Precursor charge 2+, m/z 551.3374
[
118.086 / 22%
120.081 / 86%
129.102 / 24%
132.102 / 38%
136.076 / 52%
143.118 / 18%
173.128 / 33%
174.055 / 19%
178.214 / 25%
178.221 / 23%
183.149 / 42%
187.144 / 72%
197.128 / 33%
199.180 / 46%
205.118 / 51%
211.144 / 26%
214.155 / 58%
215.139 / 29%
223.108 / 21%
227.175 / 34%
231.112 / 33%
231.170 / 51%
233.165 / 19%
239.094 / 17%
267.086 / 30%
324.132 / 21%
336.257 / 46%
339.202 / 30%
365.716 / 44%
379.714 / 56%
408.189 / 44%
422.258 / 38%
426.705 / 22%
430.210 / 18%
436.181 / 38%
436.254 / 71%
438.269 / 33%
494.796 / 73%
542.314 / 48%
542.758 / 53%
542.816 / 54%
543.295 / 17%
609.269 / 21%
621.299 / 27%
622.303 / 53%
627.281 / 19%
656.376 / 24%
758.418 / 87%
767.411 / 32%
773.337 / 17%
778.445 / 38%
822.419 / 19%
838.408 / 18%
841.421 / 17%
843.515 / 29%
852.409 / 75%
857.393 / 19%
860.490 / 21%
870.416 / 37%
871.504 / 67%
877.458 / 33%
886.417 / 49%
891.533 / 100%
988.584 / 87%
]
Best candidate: LPLDRYILV
Confidence in the match: 0.99
Chemical formula: C53H88N12O13
Theoretical neutral mass: 1100.6594 Da
Precursor error: +0.8 ppm
Explained intensity: 32%
Cleavages seen: 6 of 8
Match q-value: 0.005
Source protein: Bifunctional heparan sulfate N-deacetylase/N-sulfotransferase 1 (NDST1, P52848)
Protein positions: 308-316
Protein's organism: Homo sapiens
Peak identities:
* 118.086 = y1
* 231.170 = y2
* 778.445 = y6
* 891.533 = y7
* 988.584 = y8
* 494.796 = y8^2+
* 211.144 = b2
* 758.418 = b6
* 379.714 = b6^2+
* 871.504 = b7
* 436.254 = b7^2+
* 183.149 = a2
* 843.515 = a7
* 136.076 = imm Y

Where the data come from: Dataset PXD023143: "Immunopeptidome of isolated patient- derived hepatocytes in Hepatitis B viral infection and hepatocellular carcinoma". Taxonomy: Homo sapiens. Conditions of this sample: extract: HLA-I bound peptides (immunoprecipitation). Which protease was used? None; the peptides were measured undigested. For these measurements the instrument was Orbitrap Fusion Lumos and fragmentation was done by HCD.